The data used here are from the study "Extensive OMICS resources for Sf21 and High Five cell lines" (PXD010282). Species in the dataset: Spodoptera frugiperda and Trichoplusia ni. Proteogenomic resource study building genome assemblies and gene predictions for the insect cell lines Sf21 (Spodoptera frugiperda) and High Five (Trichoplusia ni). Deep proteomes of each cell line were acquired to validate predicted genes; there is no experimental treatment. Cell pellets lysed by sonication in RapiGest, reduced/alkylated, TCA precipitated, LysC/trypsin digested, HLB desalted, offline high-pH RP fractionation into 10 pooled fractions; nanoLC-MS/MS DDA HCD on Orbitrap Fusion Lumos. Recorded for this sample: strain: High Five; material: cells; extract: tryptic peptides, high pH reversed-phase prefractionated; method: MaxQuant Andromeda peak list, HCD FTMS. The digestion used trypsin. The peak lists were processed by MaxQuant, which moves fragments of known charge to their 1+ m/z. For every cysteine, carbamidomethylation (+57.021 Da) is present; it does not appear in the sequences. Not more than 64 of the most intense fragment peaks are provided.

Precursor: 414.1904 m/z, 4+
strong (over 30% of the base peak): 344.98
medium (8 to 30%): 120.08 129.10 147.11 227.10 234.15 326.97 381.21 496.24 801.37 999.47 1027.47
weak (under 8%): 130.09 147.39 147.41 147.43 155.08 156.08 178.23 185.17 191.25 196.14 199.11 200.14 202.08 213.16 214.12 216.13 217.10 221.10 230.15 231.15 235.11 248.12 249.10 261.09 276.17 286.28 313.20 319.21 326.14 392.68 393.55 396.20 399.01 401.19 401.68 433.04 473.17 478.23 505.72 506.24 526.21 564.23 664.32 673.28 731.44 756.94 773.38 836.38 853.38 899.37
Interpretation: KFMEQHPEMDFSK (confidence 99%)
Monoisotopic mass: 1652.7327 Da
Intensity explained: 49%
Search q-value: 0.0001
Observed mass: 1652.732 Da
Explained peaks: y1 at 147.11; y2 at 234.15; y3 at 381.21; y4 at 496.24; y7 at 853.38; b2 at 276.17; b5 at 664.32; b6 at 801.37; b6^2+ at 401.19; b8 at 1027.47; y1-18 at 129.10; y1-17 at 130.09; y2-18 at 216.13; y4-18 at 478.23; b6-17^2+ at 392.68; b8-17^2+ at 505.72; a6 at 773.38; a8 at 999.47; int PEMD at 473.17; int MEQH at 526.21; immonium F at 120.08